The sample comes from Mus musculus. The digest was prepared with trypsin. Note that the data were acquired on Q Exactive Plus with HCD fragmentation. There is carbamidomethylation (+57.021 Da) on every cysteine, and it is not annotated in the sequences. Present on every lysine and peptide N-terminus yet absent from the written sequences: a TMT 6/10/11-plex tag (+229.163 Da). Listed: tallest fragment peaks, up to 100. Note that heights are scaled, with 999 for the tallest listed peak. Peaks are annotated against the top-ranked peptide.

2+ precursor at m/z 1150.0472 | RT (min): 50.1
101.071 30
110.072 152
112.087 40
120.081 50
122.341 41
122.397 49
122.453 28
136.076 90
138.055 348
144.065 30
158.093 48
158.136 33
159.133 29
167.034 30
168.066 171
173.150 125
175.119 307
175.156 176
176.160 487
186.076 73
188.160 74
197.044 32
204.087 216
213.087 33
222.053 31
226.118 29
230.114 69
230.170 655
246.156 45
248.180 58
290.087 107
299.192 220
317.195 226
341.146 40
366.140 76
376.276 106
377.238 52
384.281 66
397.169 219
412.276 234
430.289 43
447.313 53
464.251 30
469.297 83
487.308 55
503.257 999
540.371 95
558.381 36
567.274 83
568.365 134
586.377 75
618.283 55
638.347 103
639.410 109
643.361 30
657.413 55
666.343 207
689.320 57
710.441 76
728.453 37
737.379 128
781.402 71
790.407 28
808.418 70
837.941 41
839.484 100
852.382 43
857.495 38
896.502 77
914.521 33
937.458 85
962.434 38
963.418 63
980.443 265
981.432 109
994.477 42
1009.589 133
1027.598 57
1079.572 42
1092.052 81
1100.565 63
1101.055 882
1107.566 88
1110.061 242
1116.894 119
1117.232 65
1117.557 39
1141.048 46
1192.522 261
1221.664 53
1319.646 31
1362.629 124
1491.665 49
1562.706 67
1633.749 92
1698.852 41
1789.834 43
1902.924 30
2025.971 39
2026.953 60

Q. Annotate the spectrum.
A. y1 +R (175.119) | y2 +A (246.156) | y3 +A (317.195) | y5 +GE (503.257) | y6 +D (618.283) | y7 +A (689.320) | y8 +Y (852.382) | y9 +Q (980.443) | y11 +PD (1192.522) | y13 +GL (1362.629) | y14 +E (1491.665) | y15 +A (1562.706) | y16 +A (1633.749) | y18 +GV (1789.834) | y19 +L (1902.924) | b1 +S[+79.9663] (397.169) | b3 +LG (567.274) | b4 +V (666.343) | b5 +A (737.379) | b6 +A (808.418) | b7 +E (937.458) | b8 +G (994.477) | b9 +L (1107.566) | b11 +PD (1319.646) | y1-NH3 (158.093) | y9-H2O (962.434) | y9-NH3 (963.418) | b2-H3PO4 (412.276) | b3-H3PO4 (469.297) | b4-H3PO4 (568.365) | b6-H3PO4 (710.441) | b6-H2O (790.407) | b7-H3PO4 (839.484) | b8-H3PO4 (896.502) | b9-H3PO4 (1009.589) | b11-H3PO4 (1221.664) | b15-H3PO4 (1698.852) | a4 (638.347) | a9 (1079.572) | precursor-H3PO4++ (1101.055) | precursor-H2O++ (1141.048) | int(PD) (213.087) | int(PDQ) (341.146) | immonium Q (101.071) | immonium R-NH3 (112.087) | immonium Y (136.076) | intact tag (230.170)

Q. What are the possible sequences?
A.
1. S[+79.9663]LGVAAEGLPDQYADGEAAR	high

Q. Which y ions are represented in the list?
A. y1, y2, y3, y5, y6, y7, y8, y9, y11, y13, y14, y15, y16, y18 and y19.

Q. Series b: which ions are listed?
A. b1, b3, b4, b5, b6, b7, b8, b9 and b11.

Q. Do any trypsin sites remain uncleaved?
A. No missed cleavages.

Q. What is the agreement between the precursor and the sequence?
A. The calculated m/z comes out at 1150.0439, for an error of +2.9 ppm.